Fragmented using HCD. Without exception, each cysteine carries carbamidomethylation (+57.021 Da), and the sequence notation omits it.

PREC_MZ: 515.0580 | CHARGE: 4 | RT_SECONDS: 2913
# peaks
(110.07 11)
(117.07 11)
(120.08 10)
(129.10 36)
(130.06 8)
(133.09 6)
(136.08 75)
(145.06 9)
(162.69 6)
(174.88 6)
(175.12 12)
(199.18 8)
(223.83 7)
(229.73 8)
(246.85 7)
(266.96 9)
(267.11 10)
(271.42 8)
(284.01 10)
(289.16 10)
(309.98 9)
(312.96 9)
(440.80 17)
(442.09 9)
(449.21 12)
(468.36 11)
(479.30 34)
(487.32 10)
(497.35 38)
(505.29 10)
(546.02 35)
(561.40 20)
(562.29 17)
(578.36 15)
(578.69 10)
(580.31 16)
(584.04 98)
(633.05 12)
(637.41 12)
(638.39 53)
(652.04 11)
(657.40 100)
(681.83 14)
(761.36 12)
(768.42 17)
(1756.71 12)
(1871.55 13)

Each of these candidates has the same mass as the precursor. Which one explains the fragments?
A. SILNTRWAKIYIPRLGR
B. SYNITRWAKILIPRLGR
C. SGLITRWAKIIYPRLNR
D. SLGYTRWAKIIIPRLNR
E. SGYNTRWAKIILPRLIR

SGYNTRWAKIILPRLIR, option E.

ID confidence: firm, 99%
Explained peaks:
m/z 117.07: a2
m/z 136.08: immonium Y
m/z 145.06: b2
m/z 175.12: y1
m/z 440.80: y7²⁺
m/z 468.36: int KIIL
m/z 497.35: y8²⁺
m/z 546.02: y13³⁺
m/z 561.40: y9²⁺
m/z 580.31: b10-H2O²⁺
m/z 584.04: y14³⁺
m/z 637.41: y5-NH3
m/z 638.39: y15³⁺
m/z 657.40: y16³⁺